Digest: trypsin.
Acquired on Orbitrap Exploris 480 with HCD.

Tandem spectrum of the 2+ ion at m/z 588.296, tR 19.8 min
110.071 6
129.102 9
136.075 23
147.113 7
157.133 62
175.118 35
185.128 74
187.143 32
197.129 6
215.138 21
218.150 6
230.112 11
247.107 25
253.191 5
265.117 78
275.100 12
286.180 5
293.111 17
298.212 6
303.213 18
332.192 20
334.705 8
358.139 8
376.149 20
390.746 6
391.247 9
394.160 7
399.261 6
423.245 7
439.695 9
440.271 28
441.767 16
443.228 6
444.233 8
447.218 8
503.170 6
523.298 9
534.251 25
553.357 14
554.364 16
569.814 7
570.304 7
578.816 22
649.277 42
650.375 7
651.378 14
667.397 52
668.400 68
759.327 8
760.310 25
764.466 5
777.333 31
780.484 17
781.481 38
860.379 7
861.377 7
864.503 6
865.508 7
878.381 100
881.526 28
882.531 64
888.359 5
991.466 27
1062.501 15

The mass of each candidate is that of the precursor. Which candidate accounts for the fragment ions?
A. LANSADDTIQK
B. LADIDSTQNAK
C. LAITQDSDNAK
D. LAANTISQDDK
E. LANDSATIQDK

Answer: C
Count of matched b and y ions: 4 for A, 6 for B, 14 for C, 4 for D and 4 for E.

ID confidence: very strong
Annotated peaks:
878.38: y8
185.13: b2
157.13: a2
649.28: y6
777.33: y7
991.47: y9
534.25: y5
760.31: y7-NH3
332.19: y3
1062.50: y10
129.10: y1-H2O
439.70: y8++
759.33: y7-H2O
447.22: y4
861.38: y8-H2O isotope
860.38: y8-H2O
147.11: y1
399.26: b4
298.21: b3
218.15: y2
Probably co-isolated: EYTINIHKR, 2+, precursor 587.32. Ions: y1 175.12, b2 293.11, y2 303.21, b3 394.16, y3 440.27, y4 553.36, y5 667.40, y6 780.48, y7 881.53